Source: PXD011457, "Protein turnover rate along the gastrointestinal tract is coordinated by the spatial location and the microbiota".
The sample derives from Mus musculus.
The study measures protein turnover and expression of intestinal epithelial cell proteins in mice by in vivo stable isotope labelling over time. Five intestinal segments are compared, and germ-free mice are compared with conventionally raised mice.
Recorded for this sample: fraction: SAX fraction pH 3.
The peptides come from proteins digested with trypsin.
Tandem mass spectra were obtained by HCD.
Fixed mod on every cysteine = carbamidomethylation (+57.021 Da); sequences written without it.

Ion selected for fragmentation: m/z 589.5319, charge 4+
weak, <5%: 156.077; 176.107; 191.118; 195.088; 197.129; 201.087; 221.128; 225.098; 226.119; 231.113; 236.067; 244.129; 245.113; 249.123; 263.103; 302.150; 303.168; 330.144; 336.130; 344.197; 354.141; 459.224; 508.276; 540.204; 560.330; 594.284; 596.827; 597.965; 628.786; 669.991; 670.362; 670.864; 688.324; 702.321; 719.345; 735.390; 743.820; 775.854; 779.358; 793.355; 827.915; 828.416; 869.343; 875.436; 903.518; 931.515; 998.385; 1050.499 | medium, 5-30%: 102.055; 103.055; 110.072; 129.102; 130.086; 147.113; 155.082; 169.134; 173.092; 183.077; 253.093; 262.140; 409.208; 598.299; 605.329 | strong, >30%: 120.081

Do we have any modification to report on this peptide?
No modification to report.

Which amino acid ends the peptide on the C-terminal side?
It is lysine (K).

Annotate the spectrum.
120.081: Imm-F | 147.113: y1 | 262.140: y2 | 110.072: Imm-H | 409.208: y3 | 129.102: y1-H2O | 130.086: y1-NH3 | 173.092: a2 | 605.329: y5 | 253.093: internal-DH | 183.077: b2-H2O | 102.055: a1 | 169.134: internal-PV-CO | 598.299: y16+++ 13C | 828.416: y15++ 13C | 827.915: y15++ | 197.129: internal-PV | 459.224: internal-PVFD | 597.965: y16+++ | 221.128: internal-FT-CO | 596.827: y11++ | 354.141: internal-TDH | 244.129: y2-H2O | 225.098: internal-DH-CO | 869.343: b8-H2O | 508.276: y4 | 303.168: y5++ | 336.130: internal-TDH-H2O | 201.087: b2 | 195.088: internal-HG | 249.123: internal-FT | 344.197: internal-VFP | 998.385: b9-H2O | 670.864: y12++ 13C | 245.113: y2-NH3 | 330.144: b3-H2O | 670.362: y12++ | 231.113: internal-FT-H2O | 793.355: b15-H2O++ | 743.820: b14-H2O++ | 669.991: y18+++ | 263.103: internal-FD

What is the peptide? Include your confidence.
EAFTDHGEEFAGRGVFPVFDK
Confidence: 99%

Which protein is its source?
unspecific monooxygenase (Cyp2c65, Q148B1), residues 85 to 105.